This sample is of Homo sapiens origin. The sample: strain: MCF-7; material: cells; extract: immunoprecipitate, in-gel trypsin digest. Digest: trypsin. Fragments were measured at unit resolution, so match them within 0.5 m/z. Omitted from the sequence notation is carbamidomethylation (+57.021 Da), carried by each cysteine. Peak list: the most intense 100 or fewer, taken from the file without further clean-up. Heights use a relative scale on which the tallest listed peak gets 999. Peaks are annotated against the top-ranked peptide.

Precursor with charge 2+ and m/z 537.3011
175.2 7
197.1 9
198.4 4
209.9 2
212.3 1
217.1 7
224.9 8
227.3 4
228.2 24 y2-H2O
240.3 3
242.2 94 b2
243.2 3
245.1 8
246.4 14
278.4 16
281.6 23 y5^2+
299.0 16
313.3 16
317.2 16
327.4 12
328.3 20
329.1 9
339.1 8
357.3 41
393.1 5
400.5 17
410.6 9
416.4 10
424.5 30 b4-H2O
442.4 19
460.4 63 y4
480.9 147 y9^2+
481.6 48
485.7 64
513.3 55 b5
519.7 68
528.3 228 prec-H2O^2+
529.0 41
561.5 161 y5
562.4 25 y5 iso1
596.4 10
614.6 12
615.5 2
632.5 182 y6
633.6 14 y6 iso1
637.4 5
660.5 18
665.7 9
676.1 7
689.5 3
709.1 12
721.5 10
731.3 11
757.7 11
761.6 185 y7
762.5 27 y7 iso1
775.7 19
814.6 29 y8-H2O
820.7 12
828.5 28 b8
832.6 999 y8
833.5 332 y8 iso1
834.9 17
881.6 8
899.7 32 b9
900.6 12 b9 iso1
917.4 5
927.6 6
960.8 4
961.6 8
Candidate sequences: {"LKAEATE[+14.0157]AAR": 0.90}
Intensity explained: 80%
Cleavages seen: 8 of 9
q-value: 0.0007
Source protein: Plectin (PLEC, Q15149)
Taxon: Homo sapiens
Order not fixed by the main ion series: E7-A8